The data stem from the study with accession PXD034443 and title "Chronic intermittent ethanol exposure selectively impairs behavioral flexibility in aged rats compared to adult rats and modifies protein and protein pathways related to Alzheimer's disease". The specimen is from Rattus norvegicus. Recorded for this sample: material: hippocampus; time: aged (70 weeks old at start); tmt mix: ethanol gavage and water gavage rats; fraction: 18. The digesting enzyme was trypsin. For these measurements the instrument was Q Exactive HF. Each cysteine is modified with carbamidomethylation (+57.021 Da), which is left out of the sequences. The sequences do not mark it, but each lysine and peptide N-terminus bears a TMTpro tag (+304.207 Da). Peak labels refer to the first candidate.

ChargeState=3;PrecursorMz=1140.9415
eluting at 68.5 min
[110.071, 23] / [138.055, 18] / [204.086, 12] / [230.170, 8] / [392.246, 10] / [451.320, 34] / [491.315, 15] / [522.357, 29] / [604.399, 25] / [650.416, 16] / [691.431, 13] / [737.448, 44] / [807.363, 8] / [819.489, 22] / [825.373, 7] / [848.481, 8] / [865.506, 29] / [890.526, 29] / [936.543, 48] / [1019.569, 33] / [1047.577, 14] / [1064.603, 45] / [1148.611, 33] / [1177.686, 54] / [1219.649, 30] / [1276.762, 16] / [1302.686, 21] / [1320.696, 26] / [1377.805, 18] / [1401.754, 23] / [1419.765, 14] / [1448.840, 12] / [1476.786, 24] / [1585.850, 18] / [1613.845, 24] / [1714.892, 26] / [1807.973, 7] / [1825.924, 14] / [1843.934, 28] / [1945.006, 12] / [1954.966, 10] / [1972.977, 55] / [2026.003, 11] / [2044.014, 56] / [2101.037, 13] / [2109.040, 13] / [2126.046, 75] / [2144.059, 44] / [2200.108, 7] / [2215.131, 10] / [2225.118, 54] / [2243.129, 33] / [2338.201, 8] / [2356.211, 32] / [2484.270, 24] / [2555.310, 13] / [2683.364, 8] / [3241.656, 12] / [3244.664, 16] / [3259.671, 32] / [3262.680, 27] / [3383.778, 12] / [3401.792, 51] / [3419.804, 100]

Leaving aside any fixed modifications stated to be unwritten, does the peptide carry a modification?
No.

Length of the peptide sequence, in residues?
The peptide has 27 residues.

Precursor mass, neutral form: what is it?
First m/z − 1.00728, then × 3: 3419.803 Da.

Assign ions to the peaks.
- 110.071: immonium H
- 392.246: b(1)
- 451.320: y(1)
- 491.315: b(2)
- 522.357: y(2)
- 604.399: b(3)
- 650.416: y(3)
- 691.431: b(4)
- 737.448: y(4)
- 819.489: b(5)
- 848.481: y(5)-NH3
- 865.506: y(5)
- 890.526: b(6)
- 936.543: y(6)
- 1019.569: b(7)
- 1047.577: y(7)-NH3
- 1064.603: y(7)
- 1148.611: b(8)
- 1177.686: y(8)
- 1219.649: b(9)
- 1276.762: y(9)
- 1302.686: b(10)-H2O
- 1320.696: b(10)
- 1377.805: y(10)
- 1401.754: b(11)-H2O
- 1419.765: b(11)
- 1448.840: y(11)
- 1476.786: b(12)
- 1585.850: a(13)
- 1613.845: b(13)
- 1714.892: b(14)
- 1807.973: y(14)
- 1825.924: b(15)-H2O
- 1843.934: b(15)
- 1954.966: b(16)-H2O
- 1972.977: b(16)
- 2026.003: b(17)-H2O
- 2044.014: b(17)

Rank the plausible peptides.
* SVLSQAEEATVGHTEEATVIQAQSQAK: 99%

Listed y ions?
y1, y2, y3, y4, y5, y6, y7, y8, y9, y10, y11 and y14.

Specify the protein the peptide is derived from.
A-kinase anchor protein 5 (Akap5, P24587), residues 320 to 346.

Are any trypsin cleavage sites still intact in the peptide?
None were missed.